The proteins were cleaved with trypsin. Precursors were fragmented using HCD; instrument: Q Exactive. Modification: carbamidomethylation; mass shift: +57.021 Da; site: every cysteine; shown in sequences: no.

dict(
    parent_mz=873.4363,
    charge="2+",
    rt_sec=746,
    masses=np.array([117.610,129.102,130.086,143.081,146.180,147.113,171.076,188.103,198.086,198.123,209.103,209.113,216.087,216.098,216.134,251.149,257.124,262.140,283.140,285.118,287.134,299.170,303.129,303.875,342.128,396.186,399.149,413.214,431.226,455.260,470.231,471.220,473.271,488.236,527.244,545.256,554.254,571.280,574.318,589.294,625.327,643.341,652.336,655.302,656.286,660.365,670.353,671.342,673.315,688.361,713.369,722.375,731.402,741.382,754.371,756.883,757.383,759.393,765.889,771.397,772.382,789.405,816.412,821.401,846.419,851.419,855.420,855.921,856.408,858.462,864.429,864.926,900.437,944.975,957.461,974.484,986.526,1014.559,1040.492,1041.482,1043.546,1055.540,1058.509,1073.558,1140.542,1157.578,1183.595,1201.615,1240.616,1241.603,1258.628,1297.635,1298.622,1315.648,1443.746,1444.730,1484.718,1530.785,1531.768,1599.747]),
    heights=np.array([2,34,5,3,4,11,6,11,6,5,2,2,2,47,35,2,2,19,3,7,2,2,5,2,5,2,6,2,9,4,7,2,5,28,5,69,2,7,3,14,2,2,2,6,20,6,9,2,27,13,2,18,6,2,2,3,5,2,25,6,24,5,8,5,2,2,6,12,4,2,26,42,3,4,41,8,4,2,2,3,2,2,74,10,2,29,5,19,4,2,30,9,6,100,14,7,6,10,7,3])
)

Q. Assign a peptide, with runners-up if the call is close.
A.
  NTSKGTVTGQVQGPEDK (prob. 0.99)

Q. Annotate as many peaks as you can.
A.
y1-18: 129.102
y1-17: 130.086
y1: 147.113
a2: 188.103
b2-18: 198.086
SK-18 internal: 198.123
b2: 216.098
SK internal: 216.134
y2: 262.140
QGP internal: 283.140
b3-18: 285.118
TGQ internal: 287.134
b3: 303.129
PED internal: 342.128
GPED internal: 399.149
b4-18: 413.214
b4: 431.226
b5-18: 470.231
b5-17: 471.220
y4: 488.236
y5-18: 527.244
y5: 545.256
b6-18: 571.280
b6: 589.294
y6-18: 655.302
y6-17: 656.286
a7: 660.365
b7-18: 670.353
b7-17: 671.342
y6: 673.315
b7: 688.361
y14-18^2: 713.369
y14^2: 722.375
y7-18: 754.371
y15-18^2: 756.883
y15-17^2: 757.383
y15^2: 765.889
b8-18: 771.397
y7: 772.382
b8: 789.405
y16^2: 816.412
parent-18^2: 864.429
parent-17^2: 864.926
y8: 900.437
y9: 957.461
b10: 974.484
y10-18: 1040.492
y10-17: 1041.482
b11-18: 1055.540
y10: 1058.509
b11: 1073.558
y11-17: 1140.542
y11: 1157.578
b12-18: 1183.595
b12: 1201.615
b13-18: 1240.616
b13-17: 1241.603
b13: 1258.628
y13-18: 1297.635
y13-17: 1298.622
y13: 1315.648
y14: 1443.746
b15: 1484.718
y15: 1530.785
b16: 1599.747